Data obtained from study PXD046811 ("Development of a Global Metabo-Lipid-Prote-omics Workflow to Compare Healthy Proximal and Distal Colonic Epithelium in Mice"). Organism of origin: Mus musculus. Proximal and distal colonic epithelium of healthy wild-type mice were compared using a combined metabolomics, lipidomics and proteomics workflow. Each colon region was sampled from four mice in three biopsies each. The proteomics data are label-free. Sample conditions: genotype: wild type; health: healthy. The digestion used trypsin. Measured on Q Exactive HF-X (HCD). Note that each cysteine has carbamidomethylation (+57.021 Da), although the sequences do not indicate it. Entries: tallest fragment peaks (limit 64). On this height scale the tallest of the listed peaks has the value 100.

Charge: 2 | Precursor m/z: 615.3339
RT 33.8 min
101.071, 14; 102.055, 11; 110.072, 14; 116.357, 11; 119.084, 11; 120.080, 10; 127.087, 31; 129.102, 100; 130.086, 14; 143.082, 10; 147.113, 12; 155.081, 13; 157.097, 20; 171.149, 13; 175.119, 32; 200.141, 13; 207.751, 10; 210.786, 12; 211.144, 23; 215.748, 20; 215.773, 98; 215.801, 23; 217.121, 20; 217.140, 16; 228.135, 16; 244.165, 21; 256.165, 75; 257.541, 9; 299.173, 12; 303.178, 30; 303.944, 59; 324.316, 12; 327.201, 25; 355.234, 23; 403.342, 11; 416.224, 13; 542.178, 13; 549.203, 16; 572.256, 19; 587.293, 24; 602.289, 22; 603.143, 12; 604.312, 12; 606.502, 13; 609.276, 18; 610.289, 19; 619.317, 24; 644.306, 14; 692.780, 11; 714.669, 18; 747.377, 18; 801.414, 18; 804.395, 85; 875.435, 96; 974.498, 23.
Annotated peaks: 175.119 [y1 +R], 303.178 [y3 +GA], 619.317 [y6 +SQT], 747.377 [y7 +Q], 804.395 [y8 +G], 875.435 [y9 +A], 974.498 [y10 +V], 157.097 [b2 +GV], 256.165 [b3 +V], 355.234 [b4 +V], 602.289 [y6-NH3], 129.102 [a2], 228.135 [internal VAG], 327.201 [internal VVAG], 101.071 [immonium Q]
Top hit: GVVVAGQSQTGAR
Chance of being right: 0.99
PTMs: none
Theoretical neutral mass: 1228.6524 Da
Error: +0.7 ppm
Intensity explained: 45%
Bond coverage: 8 of 12
From protein: Ataxin-1-like (Atxn1l, P0C7T6)
Location: 48-60
Species: Mus musculus